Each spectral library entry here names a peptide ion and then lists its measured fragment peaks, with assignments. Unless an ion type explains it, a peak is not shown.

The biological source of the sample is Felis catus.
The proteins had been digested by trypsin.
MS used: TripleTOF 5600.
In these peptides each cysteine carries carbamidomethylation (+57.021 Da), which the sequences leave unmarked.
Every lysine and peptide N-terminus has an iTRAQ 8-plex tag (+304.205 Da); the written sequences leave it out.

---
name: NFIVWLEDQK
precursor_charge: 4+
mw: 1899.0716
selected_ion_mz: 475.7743
peak_list:
  159.092: 45  # imm W
  391.263: 5  # a1+
  419.248: 100  # b1+
  451.318: 44  # y1+
  538.327: 44  # a2+
  562.347: 12  # y2-NH3+
  566.333: 44  # b2+
  679.416: 7  # b3+
  694.412: 7  # y3+
  778.479: 16  # b4+
  805.434: 5  # y4-H2O+
  823.457: 6  # y4+
  964.553: 3  # b5+
Estimated probability: 99%

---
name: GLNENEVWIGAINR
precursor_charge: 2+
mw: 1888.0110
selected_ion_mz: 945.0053
peak_list:
  158.091: 13  # y1-NH3+
  159.093: 21  # imm W
  175.119: 48  # y1+
  272.132: 16  # y2-NH3+
  289.163: 17  # y2+
  305.216: 14  # cleaved tag
  362.231: 100  # b1+
  385.216: 13  # y3-NH3+
  447.327: 30  # a2+
  473.292: 13  # y4+
  475.324: 33  # b2+
  530.302: 80  # y5+
  589.356: 28  # b3+
  643.393: 29  # y6+
  718.414: 18  # b4+
  812.454: 13  # y7-NH3+
  829.475: 64  # y7+
  832.454: 21  # b5+
  928.555: 18  # y8+
  936.490: 58  # precursor-NH3++
  961.479: 57  # b6+
  1057.567: 21  # y9+
  1171.631: 23  # y10+
  1246.643: 14  # b8+
  1283.644: 16  # y11-NH3+
  1359.702: 22  # b9+
  1414.698: 56  # y12+
Estimated probability: 99%

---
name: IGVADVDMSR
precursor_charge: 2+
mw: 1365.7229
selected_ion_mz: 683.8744
peak_list:
  175.118: 31  # y1+
  245.127: 9  # y2-NH3+
  262.151: 10  # y2+
  390.302: 8  # a1+
  393.194: 73  # y3+
  418.297: 60  # b1+
  475.326: 23  # b2+
  508.217: 9  # y4+
  574.386: 17  # b3+
  607.292: 71  # y5+
  760.442: 15  # b5+
  892.406: 8  # y8+
  949.448: 100  # y9+
  974.562: 19  # b7+
Estimated probability: 90%

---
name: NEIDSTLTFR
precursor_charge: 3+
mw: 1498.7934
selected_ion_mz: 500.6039
peak_list:
  102.054: 5  # imm E
  158.091: 11  # y1-NH3+
  171.075: 3  # int(ST-H2O)
  175.118: 23  # y1+
  187.143: 8  # int(TL-CO)
  189.085: 3  # int(ST)
  197.128: 6  # int(TL-H2O)
  215.138: 10  # int(TL)
  221.128: 16  # int(TF-CO)
  229.115: 2  # int(ID)
  249.122: 6  # int(TF)
  305.160: 14  # y2-NH3+
  305.209: 5  # cleaved tag
  322.189: 10  # y2+
  391.258: 9  # a1+
  406.206: 8  # y3-NH3+
  419.254: 100  # b1+
  423.232: 23  # y3+
  519.300: 3  # y4-NH3+
  520.302: 31  # a2+
  531.276: 6  # b2-NH3+
  536.309: 20  # y4+
  548.295: 83  # b2+
  637.373: 10  # y5+
  661.370: 3  # b3+
  706.380: 3  # y6-H2O+
  724.401: 30  # y6+
  776.401: 5  # b4+
  821.409: 7  # y7-H2O+
  839.433: 40  # y7+
  845.413: 3  # b5-H2O+
  946.476: 2  # b6-H2O+
Estimated probability: 99%